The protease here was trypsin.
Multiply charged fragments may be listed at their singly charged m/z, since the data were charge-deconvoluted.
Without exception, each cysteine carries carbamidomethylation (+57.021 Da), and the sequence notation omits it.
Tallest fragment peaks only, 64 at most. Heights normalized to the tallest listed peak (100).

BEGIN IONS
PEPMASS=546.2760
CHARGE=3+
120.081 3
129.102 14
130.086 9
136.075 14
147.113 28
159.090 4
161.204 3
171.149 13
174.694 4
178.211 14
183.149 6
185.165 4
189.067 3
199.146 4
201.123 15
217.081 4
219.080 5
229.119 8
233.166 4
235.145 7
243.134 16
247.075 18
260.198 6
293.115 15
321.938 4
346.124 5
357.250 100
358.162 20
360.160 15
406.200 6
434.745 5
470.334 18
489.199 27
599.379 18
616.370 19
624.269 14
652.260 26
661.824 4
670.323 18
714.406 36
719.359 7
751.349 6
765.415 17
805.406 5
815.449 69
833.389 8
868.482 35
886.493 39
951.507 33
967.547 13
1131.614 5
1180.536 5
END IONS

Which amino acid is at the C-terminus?
Lysine (K).

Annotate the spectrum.
y(1) +K (147.113), y(2) +I (260.198), y(3) +P (357.250), y(4) +L (470.334), y(5) +E (599.379), y(6) +D (714.406), y(7) +T (815.449), y(8) +A (886.493), b(2) +MD (247.075), b(3) +I (360.160), b(4) +E (489.199), b(5) +Y (652.260), y(1)-H2O (129.102), y(1)-NH3 (130.086), y(8)-H2O (868.482), y(8)-H2O^2 (434.745), y(9)-H2O (967.547), a(2) (219.080), a(5) (624.269), int. DI-CO (201.123), int. TD (217.081), int. DI (229.119), int. IE (243.134), int. EY (293.115), int. TDE (346.124), int. DIE (358.162), int. IEY (406.200), imm. Y (136.075)

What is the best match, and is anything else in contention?
MDIEYVATDELPIK (confident, 99%)

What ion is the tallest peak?
m/z 357.250 is assigned as y(3), that is, the last 3 residues (PIK), charge 1+.

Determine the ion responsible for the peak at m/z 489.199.
m/z 489.199 is identified as b(4), representing the first 4 residues (MDIE), charge 1+.